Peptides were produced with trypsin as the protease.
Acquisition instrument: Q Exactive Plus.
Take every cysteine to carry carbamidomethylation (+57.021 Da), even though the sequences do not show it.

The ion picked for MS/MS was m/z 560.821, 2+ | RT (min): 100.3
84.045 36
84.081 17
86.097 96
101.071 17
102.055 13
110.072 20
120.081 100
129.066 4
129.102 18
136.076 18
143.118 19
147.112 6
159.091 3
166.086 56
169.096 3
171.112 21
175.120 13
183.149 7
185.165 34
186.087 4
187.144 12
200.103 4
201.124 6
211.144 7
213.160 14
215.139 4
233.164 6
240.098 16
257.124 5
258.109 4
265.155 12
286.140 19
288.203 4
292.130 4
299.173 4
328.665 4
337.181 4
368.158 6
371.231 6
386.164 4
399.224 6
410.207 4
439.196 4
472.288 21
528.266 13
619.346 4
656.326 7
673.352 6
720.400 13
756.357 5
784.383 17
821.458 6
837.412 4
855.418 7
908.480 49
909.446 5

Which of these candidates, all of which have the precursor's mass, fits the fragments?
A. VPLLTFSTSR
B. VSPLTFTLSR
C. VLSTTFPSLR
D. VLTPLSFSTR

C (VLSTTFPSLR). b and y ions that find a matching peak: 1 for A, 1 for B, 8 for C and 3 for D.

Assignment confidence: 0.99
Assignments:
175.12,y_1
288.20,y_2
472.29,y_4
619.35,y_5
720.40,y_6
821.46,y_7
908.48,y_8
213.16,b_2
185.17,a_2
201.12,int. LS
86.10,imm L/I
120.08,imm F